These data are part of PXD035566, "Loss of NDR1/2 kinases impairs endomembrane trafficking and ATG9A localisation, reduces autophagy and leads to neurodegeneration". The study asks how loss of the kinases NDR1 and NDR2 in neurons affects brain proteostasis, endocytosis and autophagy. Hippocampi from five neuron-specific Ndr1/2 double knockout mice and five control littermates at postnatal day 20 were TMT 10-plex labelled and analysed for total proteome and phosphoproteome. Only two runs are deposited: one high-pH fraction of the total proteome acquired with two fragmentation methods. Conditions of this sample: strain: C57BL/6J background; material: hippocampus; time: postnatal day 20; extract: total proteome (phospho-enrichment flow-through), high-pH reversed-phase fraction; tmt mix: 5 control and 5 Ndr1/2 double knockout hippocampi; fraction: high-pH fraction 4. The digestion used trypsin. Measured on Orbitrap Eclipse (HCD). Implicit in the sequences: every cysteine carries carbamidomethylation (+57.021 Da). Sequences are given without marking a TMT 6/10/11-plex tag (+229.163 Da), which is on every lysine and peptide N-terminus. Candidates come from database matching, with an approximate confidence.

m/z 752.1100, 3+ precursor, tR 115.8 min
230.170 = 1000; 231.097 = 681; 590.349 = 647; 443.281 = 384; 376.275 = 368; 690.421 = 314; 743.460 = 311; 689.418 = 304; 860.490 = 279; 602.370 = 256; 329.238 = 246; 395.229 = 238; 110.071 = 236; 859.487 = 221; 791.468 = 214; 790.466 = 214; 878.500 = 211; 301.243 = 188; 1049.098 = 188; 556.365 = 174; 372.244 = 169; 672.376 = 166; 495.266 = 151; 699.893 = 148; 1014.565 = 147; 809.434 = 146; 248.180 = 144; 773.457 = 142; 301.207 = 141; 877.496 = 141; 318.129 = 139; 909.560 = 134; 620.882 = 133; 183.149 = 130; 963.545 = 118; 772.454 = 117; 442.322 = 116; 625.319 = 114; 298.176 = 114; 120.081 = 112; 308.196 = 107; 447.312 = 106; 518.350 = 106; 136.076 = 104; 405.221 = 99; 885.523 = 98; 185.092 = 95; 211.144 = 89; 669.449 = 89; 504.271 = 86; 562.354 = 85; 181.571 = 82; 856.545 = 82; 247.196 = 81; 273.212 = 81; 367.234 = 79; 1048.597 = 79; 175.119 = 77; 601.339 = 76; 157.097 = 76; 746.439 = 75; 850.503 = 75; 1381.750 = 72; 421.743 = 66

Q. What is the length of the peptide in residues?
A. 16 amino acid residues.

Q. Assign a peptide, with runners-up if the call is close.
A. VLNLSEELRDIPQAAK - very strong

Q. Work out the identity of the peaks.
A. whole tag 230.17 | a1 301.24 | b1 329.24 | y1 376.28 | b2 442.32 | y2 447.31 | y3 518.35 | b3 556.37 | y9(2+) 620.88 | b4 669.45 | b10(2+) 699.89 | y5 743.46 | prec-NH3(3+) 746.44 | y6 856.55 | b6 885.52 | y15(2+) 963.55 | b7 1014.57 | b10-NH3 1381.75

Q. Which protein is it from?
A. Disheveled-associated activator of morphogenesis 1 (Daam1, Q8BPM0), residues 870 to 885.

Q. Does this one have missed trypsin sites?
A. Missed sites: 1, after R9.

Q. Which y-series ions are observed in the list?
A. y1, y2, y3, y5, y6, y9 and y15.